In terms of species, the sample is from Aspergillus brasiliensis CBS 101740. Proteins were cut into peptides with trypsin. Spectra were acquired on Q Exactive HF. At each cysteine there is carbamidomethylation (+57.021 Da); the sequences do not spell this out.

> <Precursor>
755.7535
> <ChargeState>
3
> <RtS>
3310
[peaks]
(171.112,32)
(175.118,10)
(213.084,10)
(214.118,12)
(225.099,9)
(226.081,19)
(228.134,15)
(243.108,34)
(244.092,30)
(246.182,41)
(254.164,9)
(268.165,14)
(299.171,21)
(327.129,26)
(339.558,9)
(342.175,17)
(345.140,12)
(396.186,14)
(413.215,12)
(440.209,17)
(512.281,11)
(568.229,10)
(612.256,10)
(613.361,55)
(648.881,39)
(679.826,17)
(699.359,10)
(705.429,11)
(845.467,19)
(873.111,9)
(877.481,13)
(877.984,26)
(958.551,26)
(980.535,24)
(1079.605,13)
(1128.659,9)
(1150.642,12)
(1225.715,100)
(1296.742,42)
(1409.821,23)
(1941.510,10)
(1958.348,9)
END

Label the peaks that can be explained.
* 246.18 = y2 +VK
* 845.47 = y7
* 958.55 = y8 +I
* 1128.66 = y10 +AV
* 1225.72 = y11 +P
* 613.36 = y11^2
* 1296.74 = y12 +A
* 648.88 = y12^2
* 1409.82 = y13 +I
* 705.43 = y13^2
* 877.48 = y16^2 +NET
* 171.11 = b2 +AV
* 299.17 = b3 +Q
* 413.22 = b4 +N
* 512.28 = b5 +V
* 699.36 = y6-H2O
* 396.19 = b4-NH3
* 214.12 = NV internal
* 226.08 = NE-H2O internal
* 228.13 = VQ internal
* 243.11 = QN internal
* 244.09 = NE internal
* 268.17 = PAV internal
* 327.13 = NET-H2O internal
* 342.18 = VQN internal
* 345.14 = NET internal
* 877.98 = y16^2 iso1

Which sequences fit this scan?
1) AVQNVNETIAPAVIKENLDVK (prob. 0.99)

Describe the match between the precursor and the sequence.
From the calculated m/z, 755.7531, an error of +0.5 ppm follows.